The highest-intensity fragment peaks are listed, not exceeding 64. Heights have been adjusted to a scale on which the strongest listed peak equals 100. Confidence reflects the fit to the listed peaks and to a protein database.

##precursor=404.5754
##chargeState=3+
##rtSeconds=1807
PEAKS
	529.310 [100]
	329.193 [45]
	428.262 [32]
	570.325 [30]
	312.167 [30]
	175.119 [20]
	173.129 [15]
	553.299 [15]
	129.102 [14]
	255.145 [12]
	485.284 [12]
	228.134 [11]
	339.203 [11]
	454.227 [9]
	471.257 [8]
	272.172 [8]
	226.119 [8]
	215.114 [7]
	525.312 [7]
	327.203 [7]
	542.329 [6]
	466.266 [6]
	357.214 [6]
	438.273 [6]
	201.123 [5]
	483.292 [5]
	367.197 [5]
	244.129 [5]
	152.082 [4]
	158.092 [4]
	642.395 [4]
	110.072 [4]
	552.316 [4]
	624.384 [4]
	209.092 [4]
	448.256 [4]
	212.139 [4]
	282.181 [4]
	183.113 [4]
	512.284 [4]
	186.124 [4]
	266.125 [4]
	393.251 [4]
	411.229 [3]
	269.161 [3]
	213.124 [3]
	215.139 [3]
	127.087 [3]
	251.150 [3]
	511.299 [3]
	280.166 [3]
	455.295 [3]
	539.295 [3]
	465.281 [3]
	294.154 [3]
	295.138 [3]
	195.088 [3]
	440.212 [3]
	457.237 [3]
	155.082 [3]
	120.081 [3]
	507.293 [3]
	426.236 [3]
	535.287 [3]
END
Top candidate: DKLNVITVGPR (99%)
Mods: none; Molecular formula: C53H94N16O16; Calculated monoisotopic mass: 1210.7034 Da; Precursor mass error: +0.8 ppm; Intensity explained: 75%; Bond coverage: 9 of 10; Source protein: Catalase (CAT, P04040); Organism: Homo sapiens; Observed mass: 1210.704 Da
Peaks accounted for:
- 127.087: internal-GP-CO
- 155.082: internal-GP
- 158.092: y1-NH3+
- 173.129: internal-TV-CO
- 175.119: y1+
- 183.113: internal-TV-H2O
- 201.123: internal-TV
- 215.139: internal-IT
- 226.119: b2-H2O+
- 228.134: internal-LN
- 244.129: b2+
- 255.145: y2-NH3+
- 272.172: y2+
- 312.167: y3-NH3+
- 327.203: internal-LNV
- 329.193: y3+
- 339.203: b3-H2O+
- 357.214: b3+
- 428.262: y4+
- 454.227: b4-NH3+
- 455.295: internal-KLNV
- 471.257: b4+
- 511.299: y5-H2O+
- 512.284: y5-NH3+
- 529.310: y5+
- 542.329: a5+
- 552.316: b5-H2O+
- 553.299: b5-NH3+
- 570.325: b5+
- 624.384: y6-H2O+
- 642.395: y6+

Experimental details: Sample source (organism): Homo sapiens. Fragmentation technique: HCD.